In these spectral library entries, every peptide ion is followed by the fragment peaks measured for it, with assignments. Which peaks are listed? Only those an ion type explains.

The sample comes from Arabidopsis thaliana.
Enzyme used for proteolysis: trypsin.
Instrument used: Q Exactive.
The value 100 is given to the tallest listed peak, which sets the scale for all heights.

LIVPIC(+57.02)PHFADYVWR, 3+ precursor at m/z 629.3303
199.180	100 "a2"
1190.577	85 "y9"
227.175	55 "b2"
197.129	53 "VP internal"
623.333	48 "y4"
956.463	47 "y7"
183.150	46 "PI-CO internal"
136.076	38 "immonium Y"
809.395	37 "y6"
547.265	37 "y8^2"
175.120	31 "y1"
211.144	30 "PI internal"
371.174	24 "PIC(+57.02) internal"
169.134	24 "VP-CO internal"
1093.516	13 "y8"
235.119	13 "PH internal"
1350.614	13 "y10"
738.356	11 "y5"
159.091	7 "immonium W"
595.787	7 "y9^2"
310.213	4 "IVP internal"
675.810	3 "y10^2"
285.134	3 "HF internal"
780.886	3 "y12^2"
Probability correct: 0.99

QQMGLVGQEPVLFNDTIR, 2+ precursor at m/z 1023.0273
1388.721	100 "y12"
1074.594	71 "y9"
428.161	71 "b4-NH3"
1487.786	38 "y13"
389.251	35 "y3"
371.138	29 "b3-NH3"
175.119	26 "y1"
1203.648	25 "y10"
239.114	21 "b2-H2O"
240.097	19 "b2-NH3"
1658.902	18 "y15+i"
1657.911	16 "y15"
541.242	15 "b5-NH3"
257.124	14 "b2"
427.175	11 "b4-H2O"
878.483	11 "y7"
618.318	9 "y5"
765.395	9 "y6"
1331.692	9 "y11"
227.102	8 "EP internal"
540.260	8 "b5-H2O"
1371.689	6 "y12-NH3"
197.129	3 "PV internal"
302.155	2 "MGL internal"
215.139	2 "TI internal"
Probability correct: 0.99